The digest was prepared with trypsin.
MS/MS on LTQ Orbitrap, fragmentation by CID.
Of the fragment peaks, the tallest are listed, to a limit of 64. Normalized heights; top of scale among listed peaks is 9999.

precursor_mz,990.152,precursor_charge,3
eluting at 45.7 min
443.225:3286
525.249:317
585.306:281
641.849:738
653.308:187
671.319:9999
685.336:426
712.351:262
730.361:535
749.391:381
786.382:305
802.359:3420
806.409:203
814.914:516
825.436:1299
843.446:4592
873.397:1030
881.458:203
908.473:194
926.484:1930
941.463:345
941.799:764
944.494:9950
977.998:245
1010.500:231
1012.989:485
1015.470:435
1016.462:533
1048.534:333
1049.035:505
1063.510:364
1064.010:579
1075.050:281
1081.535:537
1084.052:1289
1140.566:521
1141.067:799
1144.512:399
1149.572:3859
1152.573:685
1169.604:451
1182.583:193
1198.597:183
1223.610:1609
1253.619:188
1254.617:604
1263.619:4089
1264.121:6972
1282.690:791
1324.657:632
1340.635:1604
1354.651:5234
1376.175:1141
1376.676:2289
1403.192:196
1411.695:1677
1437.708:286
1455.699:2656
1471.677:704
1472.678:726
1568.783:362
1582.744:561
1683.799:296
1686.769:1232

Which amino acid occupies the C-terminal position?
Q, that is, glutamine.

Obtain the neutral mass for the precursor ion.
2967.434 Da, obtained as 3 × (m/z − 1.00728).

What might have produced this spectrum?
EKETEIITPQISQMPVEAAAMPMPQAQ
Confidence: 99%

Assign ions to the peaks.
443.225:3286 y4
525.249:317 internal PMPQA
585.306:281 b10^2+
641.849:738 b11^2+
653.308:187 unassigned
671.319:9999 y6
685.336:426 internal PQISQM
712.351:262 b6-H2O
730.361:535 b6
749.391:381 b13^2+
786.382:305 unassigned
802.359:3420 y7
806.409:203 b14-NH3^2+
814.914:516 b14^2+
825.436:1299 b7-H2O
843.446:4592 b7
873.397:1030 y8
881.458:203 unassigned
908.473:194 unassigned
926.484:1930 b8-H2O
941.463:345 unassigned
941.799:764 unassigned
944.494:9950 b8
977.998:245 unassigned
1010.500:231 unassigned
1012.989:485 unassigned
1015.470:435 y10
1016.462:533 unassigned
1048.534:333 b19^2+
1049.035:505 b19^2+ 13C
1063.510:364 unassigned
1064.010:579 unassigned
1075.050:281 b20-H2O^2+
1081.535:537 unassigned
1084.052:1289 b20^2+
1140.566:521 b21-H2O^2+
1141.067:799 b21-NH3^2+
1144.512:399 y11
1149.572:3859 b21^2+
1152.573:685 b10-NH3
1169.604:451 b10
1182.583:193 unassigned
1198.597:183 unassigned
1223.610:1609 unassigned
1253.619:188 unassigned
1254.617:604 b23-H2O^2+
1263.619:4089 b23^2+
1264.121:6972 b23^2+ 13C
1282.690:791 b11
1324.657:632 unassigned
1340.635:1604 y13
1354.651:5234 unassigned
1376.175:1141 b25^2+
1376.676:2289 b25^2+ 13C
1403.192:196 b26-NH3^2+
1411.695:1677 b26^2+
1437.708:286 unassigned
1455.699:2656 unassigned
1471.677:704 y14
1472.678:726 y14 13C
1568.783:362 unassigned
1582.744:561 unassigned
1683.799:296 unassigned
1686.769:1232 y16

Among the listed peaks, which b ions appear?
b6, b7, b8, b10, b11, b13, b14, b19, b20, b21, b23, b25 and b26.

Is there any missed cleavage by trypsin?
The number of missed sites is 1: after K2.

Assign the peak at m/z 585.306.
Peak at m/z 585.306, assigned b10^2+: the first 10 residues (EKETEIITPQ), charge 2+.

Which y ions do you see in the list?
y4, y6, y7, y8, y10, y11, y13, y14 and y16.